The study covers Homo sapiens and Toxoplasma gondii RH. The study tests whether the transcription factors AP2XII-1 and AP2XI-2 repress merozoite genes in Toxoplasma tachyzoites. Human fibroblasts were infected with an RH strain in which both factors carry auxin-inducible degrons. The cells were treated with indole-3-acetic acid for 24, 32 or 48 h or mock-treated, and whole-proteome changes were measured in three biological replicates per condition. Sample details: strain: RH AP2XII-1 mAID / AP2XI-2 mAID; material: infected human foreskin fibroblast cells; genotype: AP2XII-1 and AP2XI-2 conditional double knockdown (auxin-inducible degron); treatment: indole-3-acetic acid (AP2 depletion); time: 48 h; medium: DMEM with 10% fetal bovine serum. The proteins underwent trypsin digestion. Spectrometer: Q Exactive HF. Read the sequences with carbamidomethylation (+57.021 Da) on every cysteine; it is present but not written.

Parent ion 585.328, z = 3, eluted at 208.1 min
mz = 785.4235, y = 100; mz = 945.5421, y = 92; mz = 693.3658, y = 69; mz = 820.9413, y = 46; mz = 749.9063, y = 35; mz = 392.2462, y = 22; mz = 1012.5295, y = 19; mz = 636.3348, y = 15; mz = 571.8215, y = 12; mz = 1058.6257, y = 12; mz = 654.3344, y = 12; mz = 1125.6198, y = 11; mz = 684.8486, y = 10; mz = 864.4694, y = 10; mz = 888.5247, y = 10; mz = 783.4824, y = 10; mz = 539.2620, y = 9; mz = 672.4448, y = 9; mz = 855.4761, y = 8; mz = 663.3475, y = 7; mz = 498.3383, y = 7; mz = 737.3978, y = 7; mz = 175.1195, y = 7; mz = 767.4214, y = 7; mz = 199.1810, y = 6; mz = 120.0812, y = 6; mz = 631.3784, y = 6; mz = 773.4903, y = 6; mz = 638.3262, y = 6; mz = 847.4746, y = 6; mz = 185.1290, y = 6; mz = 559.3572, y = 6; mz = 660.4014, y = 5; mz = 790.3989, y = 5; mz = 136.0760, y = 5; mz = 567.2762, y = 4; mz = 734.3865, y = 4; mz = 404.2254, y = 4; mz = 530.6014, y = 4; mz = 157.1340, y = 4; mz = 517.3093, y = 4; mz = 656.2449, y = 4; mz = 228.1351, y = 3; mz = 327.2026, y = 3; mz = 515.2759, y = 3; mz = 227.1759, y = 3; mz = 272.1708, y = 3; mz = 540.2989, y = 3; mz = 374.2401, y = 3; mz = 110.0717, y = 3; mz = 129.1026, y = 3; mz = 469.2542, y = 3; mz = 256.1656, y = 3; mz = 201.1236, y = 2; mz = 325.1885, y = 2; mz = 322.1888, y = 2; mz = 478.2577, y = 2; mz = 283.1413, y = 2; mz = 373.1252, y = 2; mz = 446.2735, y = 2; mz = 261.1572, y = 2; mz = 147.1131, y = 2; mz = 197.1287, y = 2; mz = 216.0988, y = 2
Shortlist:
1. LAALNEIMDERPLLR, 99%
Formula: C76H132N22O23S | Intensity explained: 57% | Backbone bonds with an ion: 10 of 14 | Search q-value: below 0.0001 | Precursor neutral mass: 1752.962 Da | Order not shown by the fragments: M8-D9, E10-R11, P12-L14
Ion assignments: 157.13 = a(2), 175.12 = y(1), 185.13 = b(2), 199.18 = internal LL-CO, 227.18 = internal LL, 228.14 = internal LN, 256.17 = b(3), 392.25 = y(6)++, 498.34 = y(4), 515.28 = y(8)++, 571.82 = y(9)++, 636.33 = y(10)++, 684.85 = y(11)-NH3++, 693.37 = y(11)++, 749.91 = y(12)++, 783.48 = y(6), 785.42 = y(13)++, 820.94 = y(14)++, 1012.53 = y(8)-NH3, 1125.62 = y(9)-NH3